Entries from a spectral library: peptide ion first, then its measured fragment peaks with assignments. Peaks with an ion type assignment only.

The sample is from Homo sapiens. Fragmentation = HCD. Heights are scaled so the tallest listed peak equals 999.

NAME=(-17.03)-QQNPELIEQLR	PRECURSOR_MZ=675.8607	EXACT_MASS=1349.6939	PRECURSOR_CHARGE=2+
Peak m/z;relative abundance;label
158.094;51;y1-NH3
175.121;169;y1
199.110;131;PE-CO internal
212.105;127;a2
222.090;79;b2-H2O
227.105;497;PE internal
240.101;247;b2
288.206;116;y2
337.119;101;b3-NH3
340.191;263;PEL internal
341.149;85;NPE internal
354.145;460;b3
416.266;231;y3
423.204;40;a4
451.198;97;b4
453.276;36;PELI internal
490.288;185;y8-H2O++
499.294;571;y8++
527.301;49;y4-H2O
545.311;937;y4
552.247;80;a5
556.316;44;y9++
563.216;220;b5-NH3
580.242;352;b5
658.396;999;y5
693.325;77;b6
771.481;785;y6
882.518;129;y7-H2O
900.528;262;y7
979.574;34;y8-H2O
997.579;717;y8
1111.619;43;y9
//
Confidence: 99%